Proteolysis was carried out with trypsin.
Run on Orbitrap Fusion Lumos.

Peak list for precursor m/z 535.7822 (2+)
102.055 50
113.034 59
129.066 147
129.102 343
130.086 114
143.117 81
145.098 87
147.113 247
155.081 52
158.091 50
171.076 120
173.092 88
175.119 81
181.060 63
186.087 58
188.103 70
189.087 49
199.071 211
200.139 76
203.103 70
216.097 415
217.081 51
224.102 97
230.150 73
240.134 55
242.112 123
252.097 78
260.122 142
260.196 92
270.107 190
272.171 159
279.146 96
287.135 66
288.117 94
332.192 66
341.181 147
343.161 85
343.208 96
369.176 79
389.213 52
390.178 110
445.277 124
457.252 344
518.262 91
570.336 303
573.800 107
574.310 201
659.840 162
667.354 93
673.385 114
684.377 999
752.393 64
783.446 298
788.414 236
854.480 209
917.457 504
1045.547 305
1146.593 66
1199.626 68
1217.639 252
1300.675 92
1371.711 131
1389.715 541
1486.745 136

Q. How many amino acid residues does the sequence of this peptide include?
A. A total of 10 residues.

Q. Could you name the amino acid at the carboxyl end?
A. Arginine, R.

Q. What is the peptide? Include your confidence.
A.
1. ESAVNLNAPR	0.99

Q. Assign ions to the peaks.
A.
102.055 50 a1
113.034 59 ?
129.066 147 ?
129.102 343 ?
130.086 114 ?
143.117 81 ?
145.098 87 ?
147.113 247 ?
155.081 52 ?
158.091 50 y1-NH3
171.076 120 ?
173.092 88 ?
175.119 81 y1
181.060 63 ?
186.087 58 ?
188.103 70 ?
189.087 49 a2
199.071 211 b2-H2O
200.139 76 ?
203.103 70 ?
216.097 415 ?
217.081 51 b2
224.102 97 ?
230.150 73 ?
240.134 55 ?
242.112 123 ?
252.097 78 ?
260.122 142 a3
260.196 92 ?
270.107 190 b3-H2O
272.171 159 y2
279.146 96 ?
287.135 66 ?
288.117 94 b3
332.192 66 ?
341.181 147 ?
343.161 85 ?
343.208 96 y3
369.176 79 b4-H2O
389.213 52 ?
390.178 110 ?
445.277 124 ?
457.252 344 y4
518.262 91 ?
570.336 303 y5
573.800 107 ?
574.310 201 ?
659.840 162 ?
667.354 93 y6-NH3
673.385 114 ?
684.377 999 y6
752.393 64 ?
783.446 298 y7
788.414 236 ?
854.480 209 y8
917.457 504 ?
1045.547 305 ?
1146.593 66 ?
1199.626 68 ?
1217.639 252 ?
1300.675 92 ?
1371.711 131 ?
1389.715 541 ?
1486.745 136 ?

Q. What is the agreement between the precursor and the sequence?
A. The m/z calculates to 535.7831, so the error is -1.7 ppm.

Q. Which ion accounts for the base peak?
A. Assignment for m/z 684.377: y6, i.e. the last 6 residues (NLNAPR), charge 1+.

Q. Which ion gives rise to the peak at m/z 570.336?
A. The signal at m/z 570.336 is annotated y5: the last 5 residues (LNAPR), charge 1+.

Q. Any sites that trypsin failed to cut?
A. No.